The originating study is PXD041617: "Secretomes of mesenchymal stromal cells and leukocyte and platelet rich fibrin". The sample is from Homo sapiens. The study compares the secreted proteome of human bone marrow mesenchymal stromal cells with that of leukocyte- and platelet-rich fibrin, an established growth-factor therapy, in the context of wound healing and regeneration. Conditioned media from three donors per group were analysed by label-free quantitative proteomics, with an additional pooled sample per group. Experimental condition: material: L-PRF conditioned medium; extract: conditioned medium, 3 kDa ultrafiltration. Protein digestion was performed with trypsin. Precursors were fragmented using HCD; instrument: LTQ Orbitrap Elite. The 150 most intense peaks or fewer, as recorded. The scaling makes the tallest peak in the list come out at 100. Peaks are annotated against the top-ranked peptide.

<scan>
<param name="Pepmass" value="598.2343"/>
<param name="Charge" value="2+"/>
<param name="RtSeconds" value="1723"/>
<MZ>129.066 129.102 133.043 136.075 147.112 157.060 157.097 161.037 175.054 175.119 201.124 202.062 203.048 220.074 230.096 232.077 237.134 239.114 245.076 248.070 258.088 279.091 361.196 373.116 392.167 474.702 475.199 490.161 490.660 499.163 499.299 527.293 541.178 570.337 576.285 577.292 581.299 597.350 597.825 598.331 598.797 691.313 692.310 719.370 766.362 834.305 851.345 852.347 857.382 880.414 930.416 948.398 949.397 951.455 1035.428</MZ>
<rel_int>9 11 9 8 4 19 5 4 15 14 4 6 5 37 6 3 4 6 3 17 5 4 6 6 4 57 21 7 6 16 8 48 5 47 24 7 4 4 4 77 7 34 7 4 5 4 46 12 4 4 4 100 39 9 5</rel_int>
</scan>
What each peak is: 175.119 is y_1+ +R, 361.196 is y_2+ +W, 576.285 is y_4+ +TN, 691.313 is y_5+ +D, 851.345 is y_6+ +C[Carbamidomethyl], 948.398 is y_7+ +P, 474.702 is y_7++, 1035.428 is y_8+ +S, 248.070 is b_2+ +C[Carbamidomethyl]S, 834.305 is y_6-NH3+, 133.043 is a_1+, 220.074 is a_2+, 230.096 is int PC[Carbamidomethyl]-CO, 258.088 is int PC[Carbamidomethyl], 373.116 is int PC[Carbamidomethyl]D, 475.199 is y_7++ isotope, 577.292 is y_4+ isotope, 692.310 is y_5+ isotope, 852.347 is y_6+ isotope, 949.397 is y_7+ isotope
Putative peptide: C[Carbamidomethyl]SPC[Carbamidomethyl]DTNWR
Assignment confidence: firm
Modifications: carbamidomethylation on C1 and carbamidomethylation on C4
Formula: C47H70N16O17S2
Monoisotopic mass: 1194.4546 Da
From protein: C-type lectin domain family 1 member B (CLEC1B, Q9P126)
Neutral mass: 1194.454 Da
Stretches of unproven order: T6-N7